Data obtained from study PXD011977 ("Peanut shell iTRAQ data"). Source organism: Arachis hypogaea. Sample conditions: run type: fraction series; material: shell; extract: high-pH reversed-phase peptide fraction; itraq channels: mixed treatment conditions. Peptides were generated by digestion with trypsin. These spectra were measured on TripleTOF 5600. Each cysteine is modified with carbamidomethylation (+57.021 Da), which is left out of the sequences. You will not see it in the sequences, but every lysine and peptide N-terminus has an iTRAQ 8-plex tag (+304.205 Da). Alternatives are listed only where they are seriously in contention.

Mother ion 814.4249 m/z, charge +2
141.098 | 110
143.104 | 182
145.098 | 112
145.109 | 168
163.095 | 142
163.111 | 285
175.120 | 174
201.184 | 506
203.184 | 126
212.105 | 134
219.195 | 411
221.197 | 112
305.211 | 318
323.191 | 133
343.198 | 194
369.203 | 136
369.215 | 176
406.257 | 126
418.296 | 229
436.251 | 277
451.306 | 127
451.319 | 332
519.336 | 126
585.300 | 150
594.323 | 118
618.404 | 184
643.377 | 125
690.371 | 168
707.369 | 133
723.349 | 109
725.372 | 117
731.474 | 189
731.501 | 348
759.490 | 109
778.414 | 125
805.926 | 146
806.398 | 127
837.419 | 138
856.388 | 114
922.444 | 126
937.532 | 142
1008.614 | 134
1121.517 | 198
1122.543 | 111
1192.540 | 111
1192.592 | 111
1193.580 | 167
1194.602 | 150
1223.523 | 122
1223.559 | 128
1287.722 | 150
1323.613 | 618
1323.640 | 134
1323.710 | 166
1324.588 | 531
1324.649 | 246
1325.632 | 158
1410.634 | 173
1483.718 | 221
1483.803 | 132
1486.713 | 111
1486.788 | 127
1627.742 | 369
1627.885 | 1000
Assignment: MASMMEQVQIR [fairly high]
Formula: C60[13C]7H118N19[15N]O20S3
Explained intensity: 16%
Bond coverage: 6 of 10
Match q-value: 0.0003
Observed mass: 1626.835 Da
Order not fixed by the main ion series: A2-S3, Q7-I10
Peak labels: 175.120: y1; 305.211: cleaved tag; 436.251: b1; 594.323: b3; 643.377: y5; 725.372: b4; 856.388: b5; 1192.592: y10; 1323.613: b9-NH3